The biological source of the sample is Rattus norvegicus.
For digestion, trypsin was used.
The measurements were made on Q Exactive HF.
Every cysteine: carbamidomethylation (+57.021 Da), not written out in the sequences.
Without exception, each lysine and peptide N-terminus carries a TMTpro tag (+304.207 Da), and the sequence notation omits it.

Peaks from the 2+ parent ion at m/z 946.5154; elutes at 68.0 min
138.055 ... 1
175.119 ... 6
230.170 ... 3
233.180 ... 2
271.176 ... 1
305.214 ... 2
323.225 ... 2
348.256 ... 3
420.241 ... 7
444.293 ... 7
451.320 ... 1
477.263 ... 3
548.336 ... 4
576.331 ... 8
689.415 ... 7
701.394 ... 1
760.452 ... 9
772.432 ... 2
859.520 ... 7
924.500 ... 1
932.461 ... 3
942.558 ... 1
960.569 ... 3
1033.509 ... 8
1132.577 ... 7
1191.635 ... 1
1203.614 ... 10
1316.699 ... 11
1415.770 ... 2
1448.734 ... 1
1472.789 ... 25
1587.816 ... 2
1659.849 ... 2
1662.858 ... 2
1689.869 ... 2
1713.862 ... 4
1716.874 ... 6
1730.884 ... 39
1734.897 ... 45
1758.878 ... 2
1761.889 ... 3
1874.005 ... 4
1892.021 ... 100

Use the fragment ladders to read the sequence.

Charge 2+ and m/z 946.5154 put the neutral mass of the precursor at 1891.016 Da.

y series, C-terminal end first, starting from the mass of water plus a proton (19.018):
y1 175.119: +156.101 = R
y? 444.293: +269.174 = possibly L/I + R (order not shown)
y? 701.394: +257.101 = possibly A + W, or C(+57.02) + P, or E + Q (order not shown)
y? 772.432: +71.038 = A
y? 932.461: +160.029 = C(+57.02)
y? 1033.509: +101.048 = T
y? 1132.577: +99.068 = V
y? 1203.614: +71.037 = A
y? 1316.699: +113.085 = L/I
y? 1415.770: +99.071 = V
y? 1472.789: +57.019 = G
The last y ion falls 419.23 short of MH+, which corresponds to D with the terminal +304.21

Starting from a proton (1.007), the b series reads from the N-terminus:
b1 420.241: +419.234 = D with the terminal +304.21
b2 477.263: +57.022 = G
b3 576.331: +99.068 = V
b4 689.415: +113.084 = L/I
b5 760.452: +71.037 = A
b6 859.520: +99.068 = V
b7 960.569: +101.049 = T
b9 1191.635: +231.066 = possibly A + C(+57.02) (order not shown)
b11 1448.734: +257.099 = possibly A + W, or C(+57.02) + P, or E + Q (order not shown)

From these steps alone: DGVLAVTCA{257.099}{269.174}R. L = Leu or Ile.

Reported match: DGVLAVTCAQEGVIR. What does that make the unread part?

The gap of 257.099 is QE, calculated 257.101.
The gap of 269.174 is GVI, calculated 269.174.
The whole peptide comes to 1891.016 Da, against 1891.016 measured.

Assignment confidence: 0.99
Peak annotations: 175.119 -> y1 | 271.176 -> y2-NH3 | 305.214 -> intact tag | 420.241 -> b1 | 444.293 -> y4 | 477.263 -> b2 | 548.336 -> a3 | 576.331 -> b3 | 689.415 -> b4 | 701.394 -> y6 | 760.452 -> b5 | 772.432 -> y7 | 859.520 -> b6 | 932.461 -> y8 | 942.558 -> b7-H2O | 960.569 -> b7 | 1033.509 -> y9 | 1132.577 -> y10 | 1191.635 -> b9 | 1203.614 -> y11 | 1316.699 -> y12 | 1415.770 -> y13 | 1448.734 -> b11 | 1472.789 -> y14 | 1892.021 -> prec